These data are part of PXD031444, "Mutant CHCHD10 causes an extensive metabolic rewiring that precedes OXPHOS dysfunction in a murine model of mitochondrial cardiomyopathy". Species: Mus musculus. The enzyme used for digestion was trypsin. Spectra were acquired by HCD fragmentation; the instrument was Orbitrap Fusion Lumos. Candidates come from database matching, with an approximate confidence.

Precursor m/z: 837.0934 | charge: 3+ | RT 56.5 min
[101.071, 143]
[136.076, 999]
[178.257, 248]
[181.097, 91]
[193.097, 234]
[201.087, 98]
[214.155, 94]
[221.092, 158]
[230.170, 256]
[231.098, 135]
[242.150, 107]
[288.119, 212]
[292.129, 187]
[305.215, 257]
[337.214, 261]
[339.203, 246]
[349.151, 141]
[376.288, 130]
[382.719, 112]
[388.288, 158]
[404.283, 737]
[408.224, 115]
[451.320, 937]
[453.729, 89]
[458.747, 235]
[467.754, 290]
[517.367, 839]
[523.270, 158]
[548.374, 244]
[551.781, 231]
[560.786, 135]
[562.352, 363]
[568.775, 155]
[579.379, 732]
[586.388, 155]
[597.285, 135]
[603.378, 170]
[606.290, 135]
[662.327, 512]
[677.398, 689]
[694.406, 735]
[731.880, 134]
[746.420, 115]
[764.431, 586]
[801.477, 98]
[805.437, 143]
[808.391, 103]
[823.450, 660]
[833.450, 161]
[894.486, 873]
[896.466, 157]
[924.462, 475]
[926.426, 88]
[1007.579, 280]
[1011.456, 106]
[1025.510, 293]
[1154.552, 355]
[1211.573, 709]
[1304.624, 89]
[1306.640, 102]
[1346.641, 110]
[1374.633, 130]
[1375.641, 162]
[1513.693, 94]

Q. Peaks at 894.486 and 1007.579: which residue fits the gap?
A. That is a gap of 113.093, so it matches leucine or isoleucine (L/I) (residue mass 113.084).

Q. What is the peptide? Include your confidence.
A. (tmtpro)-VIC(cam)SC(cam)TEGYQLAEDQK(tmtpro)
Match probability: 0.99

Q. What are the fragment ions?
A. 136.08 is Imm-Y, 451.32 is y1, 894.49 is y5, 517.37 is b2, 404.28 is b1, 694.41 is y3, 579.38 is y2, 1211.57 is b8, 677.40 is b3, 823.45 is y4, 764.43 is b4, 924.46 is b5, 562.35 is y2-NH3, 1154.55 is b7, 1025.51 is b6, 1007.58 is y6, 305.22 is whole tag, 193.10 is internal-GY-CO, 288.12 is internal-TEG, 292.13 is internal-YQ, 1375.64 is b9 iso1, 221.09 is internal-GY, 896.47 is a5, 101.07 is Imm-Q, 805.44 is y4-H2O, 349.15 is internal-GYQ, 231.10 is internal-TE, 376.29 is a1, 1374.63 is b9, 746.42 is b4-H2O, 1346.64 is a9, 242.15 is internal-QL, 201.09 is internal-AE, 214.16 is internal-QL-CO

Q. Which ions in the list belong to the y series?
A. y1, y2, y3, y4, y5 and y6.

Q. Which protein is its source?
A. Coagulation factor IX (F9, P16294), residues 153 to 168.

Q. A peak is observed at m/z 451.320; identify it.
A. The peak at m/z 451.320 belongs to y1, i.e. the last residue (K), charge 1+.

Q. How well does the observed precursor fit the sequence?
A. The expected m/z is 837.0901, making the error +3.9 ppm.